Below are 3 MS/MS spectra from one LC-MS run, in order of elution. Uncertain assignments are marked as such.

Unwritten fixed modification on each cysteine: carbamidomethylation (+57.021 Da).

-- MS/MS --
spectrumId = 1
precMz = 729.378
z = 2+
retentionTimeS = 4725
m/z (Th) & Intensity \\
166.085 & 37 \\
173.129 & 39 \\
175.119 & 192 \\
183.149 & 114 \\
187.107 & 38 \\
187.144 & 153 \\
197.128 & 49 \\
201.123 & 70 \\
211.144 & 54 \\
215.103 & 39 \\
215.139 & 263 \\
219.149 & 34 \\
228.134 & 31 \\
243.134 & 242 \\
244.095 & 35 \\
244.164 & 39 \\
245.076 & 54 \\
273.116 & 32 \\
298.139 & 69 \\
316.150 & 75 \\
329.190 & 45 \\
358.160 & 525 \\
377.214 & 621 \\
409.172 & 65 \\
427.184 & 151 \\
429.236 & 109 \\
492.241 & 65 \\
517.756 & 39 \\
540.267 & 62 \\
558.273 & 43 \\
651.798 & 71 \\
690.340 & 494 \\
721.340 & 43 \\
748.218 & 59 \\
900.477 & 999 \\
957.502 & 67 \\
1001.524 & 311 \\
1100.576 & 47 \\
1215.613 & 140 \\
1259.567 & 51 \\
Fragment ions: 175.12 (y1 +R); 492.24 (y4 +D[Methyl]ST); 690.34 (y6 +PT); 900.48 (y8 +PI); 1001.52 (y9 +T); 1215.61 (y11 +DV); 243.13 (b2 +IE); 358.16 (b3 +D); 558.27 (b5 +VT); 540.27 (b5-H2O); 215.14 (a2); 173.13 (internal VT-CO); 183.15 (internal PI-CO); 187.11 (internal DV-CO); 201.12 (internal VT); 211.14 (internal PI); 215.10 (internal DV); 245.08 (internal ED); 298.14 (internal DVT-H2O); 316.15 (internal DVT)
Call: IEDVTPIPTD[Methyl]STR
Conf.: moderate
Also possible: IEDVTPIPTDSTR[Methyl] [very weak]
These differ only in where the modification sits.

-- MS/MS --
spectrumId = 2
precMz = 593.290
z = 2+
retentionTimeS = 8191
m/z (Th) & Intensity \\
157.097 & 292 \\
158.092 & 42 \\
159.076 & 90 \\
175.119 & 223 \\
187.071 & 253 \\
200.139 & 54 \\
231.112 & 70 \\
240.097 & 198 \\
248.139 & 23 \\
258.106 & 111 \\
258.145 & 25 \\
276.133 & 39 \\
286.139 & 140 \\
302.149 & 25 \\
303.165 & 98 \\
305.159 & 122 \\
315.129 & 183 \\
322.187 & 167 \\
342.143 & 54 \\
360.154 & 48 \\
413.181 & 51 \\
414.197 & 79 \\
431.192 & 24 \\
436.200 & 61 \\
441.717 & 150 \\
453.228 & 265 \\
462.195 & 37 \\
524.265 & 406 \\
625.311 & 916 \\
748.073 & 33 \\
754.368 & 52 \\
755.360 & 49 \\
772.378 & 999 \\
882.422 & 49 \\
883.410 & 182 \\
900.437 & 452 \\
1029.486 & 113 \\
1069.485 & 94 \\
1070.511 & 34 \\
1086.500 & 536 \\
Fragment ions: 175.12 (y1 +R); 322.19 (y2 +F); 453.23 (y3 +M); 524.27 (y4 +A); 625.31 (y5 +T); 772.38 (y6 +F); 900.44 (y7 +Q); 1086.50 (y9 +AD); 286.14 (b3 +VAD); 414.20 (b4 +Q); 158.09 (y1-NH3); 305.16 (y2-NH3); 436.20 (y3-NH3); 754.37 (y6-H2O); 755.36 (y6-NH3); 882.42 (y7-H2O); 883.41 (y7-NH3); 441.72 (y7-H2O²⁺); 258.15 (a3); 159.08 (internal AD-CO); 187.07 (internal AD); 248.14 (internal QF-CO); 276.13 (internal QF); 315.13 (internal ADQ); 462.20 (internal ADQF)
Call: VADQFTAMFR
Conf.: moderate

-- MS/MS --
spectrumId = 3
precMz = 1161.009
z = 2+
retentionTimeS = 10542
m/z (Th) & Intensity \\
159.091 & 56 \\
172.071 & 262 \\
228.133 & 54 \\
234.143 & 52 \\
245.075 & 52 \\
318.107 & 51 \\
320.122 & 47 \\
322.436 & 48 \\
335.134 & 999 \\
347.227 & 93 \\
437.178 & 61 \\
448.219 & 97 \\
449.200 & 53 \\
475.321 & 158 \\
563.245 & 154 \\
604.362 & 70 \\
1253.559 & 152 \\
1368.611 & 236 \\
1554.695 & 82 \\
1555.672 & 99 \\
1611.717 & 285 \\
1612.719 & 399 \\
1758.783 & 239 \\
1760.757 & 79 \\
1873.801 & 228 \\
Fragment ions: 1368.61 (y11); 1554.70 (y12 +W); 1611.72 (y13 +G); 1758.78 (y14 +F); 1873.80 (y15 +D); 172.07 (b2 +NG); 335.13 (b3 +Y); 448.22 (b4 +I); 563.25 (b5 +D); 318.11 (b3-NH3); 245.08 (internal DE); 320.12 (internal DFG); 449.20 (internal GYID); 159.09 (imm(W)); 1612.72 (y13 isotope)
Call: NGYIDFGWDDFDEETKLQ[Deamidated]K
Conf.: moderate

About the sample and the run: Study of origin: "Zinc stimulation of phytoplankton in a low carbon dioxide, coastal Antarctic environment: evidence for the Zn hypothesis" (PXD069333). Protease: trypsin. Instrument = Orbitrap Fusion.